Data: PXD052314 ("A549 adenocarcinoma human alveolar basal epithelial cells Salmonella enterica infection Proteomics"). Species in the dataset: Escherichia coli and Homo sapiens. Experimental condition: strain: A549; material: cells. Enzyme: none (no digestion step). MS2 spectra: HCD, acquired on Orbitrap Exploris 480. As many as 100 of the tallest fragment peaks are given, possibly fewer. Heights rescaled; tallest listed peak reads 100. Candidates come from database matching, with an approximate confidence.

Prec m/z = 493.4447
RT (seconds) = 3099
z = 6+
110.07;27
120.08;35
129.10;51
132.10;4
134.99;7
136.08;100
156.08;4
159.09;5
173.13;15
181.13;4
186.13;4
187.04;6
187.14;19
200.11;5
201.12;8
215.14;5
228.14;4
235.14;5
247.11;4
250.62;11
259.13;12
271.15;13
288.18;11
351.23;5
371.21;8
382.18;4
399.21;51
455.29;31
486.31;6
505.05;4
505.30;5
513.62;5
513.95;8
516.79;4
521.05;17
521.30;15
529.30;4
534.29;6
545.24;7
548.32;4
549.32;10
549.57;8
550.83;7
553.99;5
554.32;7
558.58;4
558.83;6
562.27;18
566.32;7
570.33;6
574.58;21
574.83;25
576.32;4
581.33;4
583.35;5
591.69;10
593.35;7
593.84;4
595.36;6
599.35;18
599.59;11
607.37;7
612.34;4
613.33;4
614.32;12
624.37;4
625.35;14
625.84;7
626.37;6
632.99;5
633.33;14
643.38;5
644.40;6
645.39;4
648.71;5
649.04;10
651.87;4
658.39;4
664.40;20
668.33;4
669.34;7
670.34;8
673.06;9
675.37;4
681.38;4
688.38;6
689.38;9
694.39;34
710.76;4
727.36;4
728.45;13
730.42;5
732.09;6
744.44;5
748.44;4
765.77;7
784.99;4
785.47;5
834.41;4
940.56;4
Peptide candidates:
  RNQYVTLHDM[Oxidation]ILKNIEKIKRPRSS (99%)
Elemental formula: C128H219N41O37S | Monoisotopic mass: 2954.6236 Da | Mass error: +0.3 ppm | Intensity explained: 34%
Peak assignments:
imm H	110.07
imm Y	136.08
b3^2+	200.11
b2	271.15
a3	371.21
b3-NH3	382.18
b3	399.21
y8^2+	486.31
b4-NH3	545.24
y9^2+	550.83
b4	562.27
y10^2+	607.37
y16^3+	648.71
y16^3+ 13C	649.04
y11^2+	664.40
y17^3+	694.39
y12^2+	728.45
y18^3+	732.09
y19^3+	765.77
y13^2+	784.99